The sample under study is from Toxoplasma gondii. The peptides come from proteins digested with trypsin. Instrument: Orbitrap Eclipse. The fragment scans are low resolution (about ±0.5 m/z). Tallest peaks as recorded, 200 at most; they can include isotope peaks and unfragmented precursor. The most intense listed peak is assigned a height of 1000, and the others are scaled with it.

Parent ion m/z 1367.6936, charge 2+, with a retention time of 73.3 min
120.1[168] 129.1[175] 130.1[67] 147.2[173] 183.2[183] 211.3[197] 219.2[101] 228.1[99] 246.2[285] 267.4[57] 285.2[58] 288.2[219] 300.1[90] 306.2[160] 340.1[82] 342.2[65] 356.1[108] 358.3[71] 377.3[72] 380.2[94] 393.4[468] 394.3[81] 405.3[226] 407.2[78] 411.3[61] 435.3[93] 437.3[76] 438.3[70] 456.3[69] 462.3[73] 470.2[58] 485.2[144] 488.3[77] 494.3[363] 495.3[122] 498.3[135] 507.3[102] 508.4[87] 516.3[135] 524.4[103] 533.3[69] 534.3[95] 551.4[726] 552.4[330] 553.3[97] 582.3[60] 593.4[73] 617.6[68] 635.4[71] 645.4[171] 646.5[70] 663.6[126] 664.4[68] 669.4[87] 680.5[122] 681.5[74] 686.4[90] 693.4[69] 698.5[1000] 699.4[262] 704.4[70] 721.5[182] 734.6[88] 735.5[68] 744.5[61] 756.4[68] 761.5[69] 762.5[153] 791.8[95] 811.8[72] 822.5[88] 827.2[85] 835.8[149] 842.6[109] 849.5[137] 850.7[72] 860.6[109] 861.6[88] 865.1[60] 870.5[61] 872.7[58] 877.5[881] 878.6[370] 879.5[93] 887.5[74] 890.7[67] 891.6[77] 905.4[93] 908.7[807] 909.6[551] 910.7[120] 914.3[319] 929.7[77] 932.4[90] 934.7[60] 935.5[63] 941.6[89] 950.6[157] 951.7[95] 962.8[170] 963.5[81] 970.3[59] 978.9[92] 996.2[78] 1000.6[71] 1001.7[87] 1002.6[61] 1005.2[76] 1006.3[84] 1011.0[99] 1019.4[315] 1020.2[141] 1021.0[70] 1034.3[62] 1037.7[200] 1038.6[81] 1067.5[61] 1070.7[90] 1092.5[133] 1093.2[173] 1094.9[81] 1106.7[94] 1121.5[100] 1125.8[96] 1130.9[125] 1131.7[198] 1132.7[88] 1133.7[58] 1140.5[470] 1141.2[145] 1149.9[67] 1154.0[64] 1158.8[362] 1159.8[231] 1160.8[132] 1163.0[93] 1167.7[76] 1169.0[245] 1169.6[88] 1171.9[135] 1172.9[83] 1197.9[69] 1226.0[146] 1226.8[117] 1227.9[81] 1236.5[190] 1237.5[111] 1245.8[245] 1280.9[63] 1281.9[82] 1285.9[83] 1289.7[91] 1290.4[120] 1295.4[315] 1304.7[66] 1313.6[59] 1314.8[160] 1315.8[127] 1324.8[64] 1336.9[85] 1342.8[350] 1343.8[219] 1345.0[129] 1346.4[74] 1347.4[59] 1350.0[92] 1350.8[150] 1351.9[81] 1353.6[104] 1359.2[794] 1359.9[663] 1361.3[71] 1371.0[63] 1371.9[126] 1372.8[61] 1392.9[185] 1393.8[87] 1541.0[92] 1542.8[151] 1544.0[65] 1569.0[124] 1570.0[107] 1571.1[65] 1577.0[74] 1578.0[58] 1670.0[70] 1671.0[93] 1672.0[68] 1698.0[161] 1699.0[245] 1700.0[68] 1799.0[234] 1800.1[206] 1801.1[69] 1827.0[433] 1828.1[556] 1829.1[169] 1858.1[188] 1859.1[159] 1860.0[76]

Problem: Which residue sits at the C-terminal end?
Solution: K (lysine).

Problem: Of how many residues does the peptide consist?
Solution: 27 residues.

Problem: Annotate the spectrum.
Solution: y1 +K 147.2, y2 +V 246.2, y3 +F 393.4, y4 +T 494.3, y5 +G 551.4, y6 +F 698.5, y8 +PI 908.7, y9 +E 1037.7, y12 +PEE 1392.9, y17 1858.1, y17²⁺ 929.7, y21²⁺ 1140.5, y25²⁺ 1289.7, b3 +GVQ 285.2, b4 +G 342.2, b6 +GG 456.3, b7 +P 553.3, b9 +PA 721.5, b10 +R 877.5, b13 +PPS 1158.8, b15 +PS 1342.8, b17 +PE 1569.0, b18 +E 1698.0, b19 +E 1827.0, b19²⁺ 914.3, b21²⁺ +PI 1019.4, y5-H2O 533.3, y5-NH3 534.3, y6-H2O 680.5, y8-NH3 891.6, b9-NH3 704.4, b10-NH3 860.6, b15-H2O 1324.8, a9 693.4, a10 849.5, a2 or y1-H2O 129.1, precursor-H2O²⁺ 1359.2, imm(F) 120.1, y3 iso1 394.3, y4 iso1 495.3, y5 iso1 552.4, y6 iso1 699.4, b10 iso1 878.6, y8 iso1 909.6, y9 iso1 1038.6, b13 iso1 1159.8, b15 iso1 1343.8, y12 iso1 1393.8, b17 iso1 1570.0, b19 iso1 1828.1, y17 iso1 1859.1

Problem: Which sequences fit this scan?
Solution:
1) GVQGGGPPARPPSPSPEEEPIFGTFVK: high